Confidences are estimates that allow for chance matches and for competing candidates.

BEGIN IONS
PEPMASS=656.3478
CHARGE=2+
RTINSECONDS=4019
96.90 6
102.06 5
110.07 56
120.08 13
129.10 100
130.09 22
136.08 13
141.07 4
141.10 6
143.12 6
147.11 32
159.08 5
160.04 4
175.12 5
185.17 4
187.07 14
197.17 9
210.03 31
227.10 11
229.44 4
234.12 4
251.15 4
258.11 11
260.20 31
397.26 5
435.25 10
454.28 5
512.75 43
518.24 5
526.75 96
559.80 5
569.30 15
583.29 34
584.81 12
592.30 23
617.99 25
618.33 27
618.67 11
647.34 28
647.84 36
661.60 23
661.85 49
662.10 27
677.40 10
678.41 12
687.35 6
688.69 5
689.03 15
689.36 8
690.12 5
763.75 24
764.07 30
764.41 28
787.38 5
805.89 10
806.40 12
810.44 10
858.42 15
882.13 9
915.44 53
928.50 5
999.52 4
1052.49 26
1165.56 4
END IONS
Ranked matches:
- RLC[Carbamidomethyl]EN[Deamidated]IAGHLK 80%
- something unlisted 20%
Precursor neutral mass: 1310.681 Da
Peak labels:
* 102.06 = imm E
* 110.07 = imm H
* 129.10 = y1-H2O
* 130.09 = y1-NH3
* 147.11 = y1
* 251.15 = internal HL
* 260.20 = y2
* 397.26 = y3
* 454.28 = y4
* 512.75 = y9-H2O^2+
* 518.24 = b9-NH3^2+
* 526.75 = b9^2+
* 583.29 = b10^2+
* 647.34 = precursor-H2O^2+
* 647.84 = precursor-NH3^2+
* 787.38 = b6
* 858.42 = b7
* 915.44 = b8
* 1052.49 = b9

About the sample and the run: Sampled organism(s): Mus musculus. Experimental condition: material: primary hepatocytes; genotype: liver-specific Cluh knockout. The enzyme used for digestion was trypsin. The spectra come from Q Exactive, and fragmentation was by HCD.